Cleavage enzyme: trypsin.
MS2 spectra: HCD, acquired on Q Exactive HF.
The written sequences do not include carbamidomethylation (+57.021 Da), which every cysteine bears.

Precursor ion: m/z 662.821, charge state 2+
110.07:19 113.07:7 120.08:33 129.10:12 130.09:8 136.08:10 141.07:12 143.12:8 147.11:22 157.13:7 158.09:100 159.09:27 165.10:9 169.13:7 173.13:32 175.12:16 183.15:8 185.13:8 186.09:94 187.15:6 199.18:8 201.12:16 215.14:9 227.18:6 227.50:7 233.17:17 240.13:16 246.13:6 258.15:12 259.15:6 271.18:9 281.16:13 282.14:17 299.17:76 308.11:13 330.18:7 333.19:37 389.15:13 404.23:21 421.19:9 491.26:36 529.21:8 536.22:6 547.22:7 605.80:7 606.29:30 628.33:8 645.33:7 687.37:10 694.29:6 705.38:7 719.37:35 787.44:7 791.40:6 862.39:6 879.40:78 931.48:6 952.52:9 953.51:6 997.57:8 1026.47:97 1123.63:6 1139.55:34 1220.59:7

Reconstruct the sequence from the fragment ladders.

The precursor ion at m/z 662.821 carries charge 2+, so its neutral mass is 1323.627 Da.

Beginning at water plus a proton (19.018), read the y ions from the C-terminus:
y1 147.11: +128.09 = K
y2 333.19: +186.08 = W
y3 404.23: +71.04 = A
y4 491.26: +87.03 = S
y5 606.29: +115.03 = D
y6 719.37: +113.08 = L/I
y7 879.40: +160.03 = C(+57.02)
y8 1026.47: +147.07 = F
y9 1139.55: +113.08 = L/I
End of the y ladder to MH+: 185.08 = a gap that may be A + N, or G + Q (this step gives no order)

b ions in order from the N-terminus, measured from a proton (1.007):
b2 186.09: +185.08 = a gap that may be A + N, or G + Q (this step gives no order)
b3 299.17: +113.08 = L/I

That gives <gap 185.08>LFCLDSAWK; these steps do not settle the rest. Read L as L or I.

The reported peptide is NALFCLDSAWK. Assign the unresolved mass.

185.08 Da is NA, whose residues add up to 185.080.
Total: 1323.628 Da calculated, 1323.627 Da from the precursor.

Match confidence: very high, 99%
Labelled peaks:
- imm F, 120.08
- y1-H2O, 129.10
- y1-NH3, 130.09
- y1, 147.11
- internal AL-CO, 157.13
- a2, 158.09
- imm W, 159.09
- internal AL, 185.13
- b2, 186.09
- a3, 271.18
- b3-H2O, 281.16
- b3-NH3, 282.14
- b3, 299.17
- internal FC, 308.11
- y2, 333.19
- internal CLD, 389.15
- y3, 404.23
- internal LFC, 421.19
- y4, 491.26
- internal FCLD, 536.22
- y10^2, 605.80
- y5, 606.29
- y6, 719.37
- y7, 879.40
- y8, 1026.47
- y9, 1139.55